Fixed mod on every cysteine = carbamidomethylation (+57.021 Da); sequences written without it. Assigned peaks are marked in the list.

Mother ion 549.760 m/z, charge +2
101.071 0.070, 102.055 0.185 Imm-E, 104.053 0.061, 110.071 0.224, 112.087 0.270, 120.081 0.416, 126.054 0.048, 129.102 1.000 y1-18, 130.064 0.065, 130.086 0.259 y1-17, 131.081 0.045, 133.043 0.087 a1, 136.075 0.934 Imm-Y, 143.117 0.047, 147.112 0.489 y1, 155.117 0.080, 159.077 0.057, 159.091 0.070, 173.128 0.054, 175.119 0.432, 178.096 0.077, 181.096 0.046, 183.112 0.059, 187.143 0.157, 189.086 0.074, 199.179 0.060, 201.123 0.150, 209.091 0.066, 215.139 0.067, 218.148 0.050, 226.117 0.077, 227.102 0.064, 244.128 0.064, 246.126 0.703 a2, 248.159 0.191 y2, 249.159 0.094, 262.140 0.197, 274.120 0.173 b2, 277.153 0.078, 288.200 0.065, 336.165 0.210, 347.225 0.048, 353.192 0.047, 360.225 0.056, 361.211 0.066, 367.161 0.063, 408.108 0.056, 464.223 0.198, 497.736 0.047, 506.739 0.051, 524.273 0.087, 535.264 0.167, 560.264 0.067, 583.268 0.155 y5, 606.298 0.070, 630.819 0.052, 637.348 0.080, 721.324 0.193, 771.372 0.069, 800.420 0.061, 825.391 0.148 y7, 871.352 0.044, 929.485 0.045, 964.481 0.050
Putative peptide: CLLEGYDTK - 98%
Mods: only the fixed ones | Theoretical neutral mass: 1097.5063 Da | Matched intensity: 45% | Backbone bonds with an ion: 4 of 8

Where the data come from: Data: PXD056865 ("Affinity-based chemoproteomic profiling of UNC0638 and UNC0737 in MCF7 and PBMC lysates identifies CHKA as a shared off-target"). The sample was obtained from Homo sapiens. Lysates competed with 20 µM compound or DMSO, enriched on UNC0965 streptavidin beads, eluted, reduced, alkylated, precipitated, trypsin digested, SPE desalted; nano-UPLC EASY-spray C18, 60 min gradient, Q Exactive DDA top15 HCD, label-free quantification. Recorded for this sample: strain: peripheral blood mononuclear cells; material: whole cell lysate; extract: affinity pull-down on immobilised UNC0965 (biotinylated UNC0638). Digest: trypsin. MS/MS acquired on Q Exactive. Fragment m/z values are singly charged equivalents where a charge could be assigned, and as recorded otherwise.